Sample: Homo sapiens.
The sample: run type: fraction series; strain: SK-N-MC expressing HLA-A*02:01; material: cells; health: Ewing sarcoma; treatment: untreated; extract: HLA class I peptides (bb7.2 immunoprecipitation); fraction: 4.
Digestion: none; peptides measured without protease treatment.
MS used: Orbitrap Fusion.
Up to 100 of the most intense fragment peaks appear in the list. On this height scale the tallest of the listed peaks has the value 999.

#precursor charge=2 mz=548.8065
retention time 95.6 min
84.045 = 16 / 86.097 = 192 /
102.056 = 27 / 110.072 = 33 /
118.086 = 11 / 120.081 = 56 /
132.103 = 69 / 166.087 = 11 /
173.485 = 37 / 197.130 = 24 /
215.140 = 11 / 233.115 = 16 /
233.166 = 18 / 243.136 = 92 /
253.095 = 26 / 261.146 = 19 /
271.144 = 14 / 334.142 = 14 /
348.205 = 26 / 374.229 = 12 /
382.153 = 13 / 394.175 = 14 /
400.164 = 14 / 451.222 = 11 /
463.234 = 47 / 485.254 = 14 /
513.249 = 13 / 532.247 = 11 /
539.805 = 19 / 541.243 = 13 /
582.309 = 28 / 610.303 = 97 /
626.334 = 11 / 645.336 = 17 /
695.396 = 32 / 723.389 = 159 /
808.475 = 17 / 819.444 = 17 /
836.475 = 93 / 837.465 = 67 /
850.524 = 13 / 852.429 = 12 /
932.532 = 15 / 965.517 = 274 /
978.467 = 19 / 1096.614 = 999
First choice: PLHDFILEL
Match confidence: 0.99
Not ruled out: none
PTMs: none
Molecular formula: C53H81N11O14
Intensity explained: 85%
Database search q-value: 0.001
Neutral mass: 1095.598 Da
Order taken from the database: P1-H3
Peak assignments:
m/z 84.045: E-18 immonium
m/z 86.097: L/I immonium
m/z 102.056: E immonium
m/z 110.072: H immonium
m/z 120.081: F immonium
m/z 132.103: y1
m/z 243.136: y2-18
m/z 253.095: internal HD
m/z 261.146: y2
m/z 348.205: b3
m/z 374.229: y3
m/z 400.164: internal HDF
m/z 463.234: b4
m/z 513.249: internal LHDF
m/z 539.805: p-18^2+
m/z 582.309: a5
m/z 610.303: b5
m/z 695.396: a6
m/z 723.389: b6
m/z 808.475: a7
m/z 836.475: b7
m/z 965.517: b8
m/z 1096.614: p